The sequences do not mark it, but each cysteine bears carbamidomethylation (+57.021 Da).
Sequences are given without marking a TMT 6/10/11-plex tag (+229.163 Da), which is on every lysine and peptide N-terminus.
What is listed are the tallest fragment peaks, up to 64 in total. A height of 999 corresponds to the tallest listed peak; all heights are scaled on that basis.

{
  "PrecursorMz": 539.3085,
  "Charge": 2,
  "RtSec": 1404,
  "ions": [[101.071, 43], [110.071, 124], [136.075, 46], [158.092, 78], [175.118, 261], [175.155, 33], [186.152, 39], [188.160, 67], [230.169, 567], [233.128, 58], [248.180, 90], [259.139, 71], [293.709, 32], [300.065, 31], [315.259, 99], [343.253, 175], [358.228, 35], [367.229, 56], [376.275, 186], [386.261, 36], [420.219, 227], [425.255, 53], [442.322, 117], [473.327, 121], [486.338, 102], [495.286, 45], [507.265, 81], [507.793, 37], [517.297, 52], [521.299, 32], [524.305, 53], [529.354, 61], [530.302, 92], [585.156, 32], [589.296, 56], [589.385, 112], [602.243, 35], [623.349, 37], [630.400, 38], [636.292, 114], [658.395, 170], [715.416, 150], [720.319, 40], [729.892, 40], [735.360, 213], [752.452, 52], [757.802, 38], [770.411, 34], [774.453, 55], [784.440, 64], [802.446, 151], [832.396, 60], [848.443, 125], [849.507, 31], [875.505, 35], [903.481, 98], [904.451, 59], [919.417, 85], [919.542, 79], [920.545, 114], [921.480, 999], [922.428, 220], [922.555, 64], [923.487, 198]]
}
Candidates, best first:
1) LVSEGSTR - 99%
Mods: only the fixed ones
Calculated mass: 1076.6029 Da
Bonds covered: 7 of 7
Interpreted peaks: 158.09 y1-NH3 | 175.12 y1 | 230.17 tag ion | 259.14 y2-NH3 | 315.26 a1 | 343.25 b1 | 420.22 y4 | 442.32 b2 | 529.35 b3 | 530.30 precursor-H2O 2+ | 630.40 a4 | 636.29 y6 | 658.40 b4 | 715.42 b5 | 735.36 y7 | 774.45 a6 | 784.44 b6-H2O | 802.45 b6

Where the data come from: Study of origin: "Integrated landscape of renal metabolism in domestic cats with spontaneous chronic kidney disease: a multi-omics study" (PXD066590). The sample was taken from Felis catus. Sample details: material: kidney medulla. Cleaved with trypsin. The instrument in this experiment was Orbitrap Fusion Lumos.